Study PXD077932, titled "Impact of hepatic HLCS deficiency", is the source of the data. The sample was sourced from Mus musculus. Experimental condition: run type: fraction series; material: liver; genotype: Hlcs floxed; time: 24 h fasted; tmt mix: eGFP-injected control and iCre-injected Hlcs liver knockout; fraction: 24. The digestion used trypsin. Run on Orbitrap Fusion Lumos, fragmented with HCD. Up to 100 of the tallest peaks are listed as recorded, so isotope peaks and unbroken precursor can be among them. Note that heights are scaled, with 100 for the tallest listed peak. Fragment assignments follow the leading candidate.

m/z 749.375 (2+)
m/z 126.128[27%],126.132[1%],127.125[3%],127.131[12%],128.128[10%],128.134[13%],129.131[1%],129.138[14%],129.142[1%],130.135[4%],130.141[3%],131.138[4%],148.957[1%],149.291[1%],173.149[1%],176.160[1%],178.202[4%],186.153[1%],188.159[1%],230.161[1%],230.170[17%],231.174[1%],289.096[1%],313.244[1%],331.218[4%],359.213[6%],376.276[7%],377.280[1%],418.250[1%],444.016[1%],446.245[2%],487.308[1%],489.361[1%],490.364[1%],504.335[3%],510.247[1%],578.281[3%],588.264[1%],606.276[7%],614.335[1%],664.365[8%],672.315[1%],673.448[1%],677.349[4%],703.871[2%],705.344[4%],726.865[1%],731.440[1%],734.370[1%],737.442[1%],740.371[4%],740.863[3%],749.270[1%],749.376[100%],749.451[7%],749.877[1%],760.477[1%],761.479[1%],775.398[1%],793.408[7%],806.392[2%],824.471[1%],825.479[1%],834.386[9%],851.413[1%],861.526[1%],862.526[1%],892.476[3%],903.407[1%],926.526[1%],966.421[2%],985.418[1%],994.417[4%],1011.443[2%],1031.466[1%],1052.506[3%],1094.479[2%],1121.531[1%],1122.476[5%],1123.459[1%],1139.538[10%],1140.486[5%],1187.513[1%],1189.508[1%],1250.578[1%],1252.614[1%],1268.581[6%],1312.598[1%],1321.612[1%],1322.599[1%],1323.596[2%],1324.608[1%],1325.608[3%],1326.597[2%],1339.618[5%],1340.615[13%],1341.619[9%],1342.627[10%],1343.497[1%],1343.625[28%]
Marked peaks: reporter = 126.128, reporter = 126.132, reporter = 127.125, reporter = 127.131, reporter = 128.128, reporter = 128.134, reporter = 129.131, reporter = 129.138, reporter = 129.142, reporter = 130.135, reporter = 130.141, reporter = 131.138, tag ion = 230.170, tag ion isotope = 231.174, int C(+57.02)Q = 289.096, a1 = 331.218, b1 = 359.213, y1 = 376.276, y1 isotope = 377.280, a2 = 418.250, b2 = 446.245, y2-NH3 = 487.308, y2 = 504.335, a3 = 578.281, b3-H2O = 588.264, b3 = 606.276, y3 = 664.365, a4 = 677.349, b4 = 705.344, parent-H2O(2+) = 740.371, parent-NH3(2+) = 740.863, parent(2+) = 749.376, parent(2+) isotope = 749.877, y4-H2O = 775.398, y4 = 793.408, a5 = 806.392, b5 = 834.386, y5 = 892.476, a6 = 966.421, b6 = 994.417, y6 = 1052.506, a7 = 1094.479, y7-H2O = 1121.531, b7 = 1122.476, y7 = 1139.538
Shortlist:
* (+229.16)-ESC(+57.02)VEC(+57.02)QK(+229.16): secure, 99%
Mods: a TMT 6/10/11-plex tag on the N-terminus, carbamidomethylation on C3, carbamidomethylation on C6 and a TMT 6/10/11-plex tag on K8
Theoretical neutral mass: 1496.7369 Da
Explained intensity: 71%
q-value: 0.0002
From protein: LIM domain and actin-binding protein 1 (Lima1, Q9ERG0)
Residues: 386-393
Organism: Mus musculus
Measured neutral mass: 1496.735 Da
Stretches of unproven order: none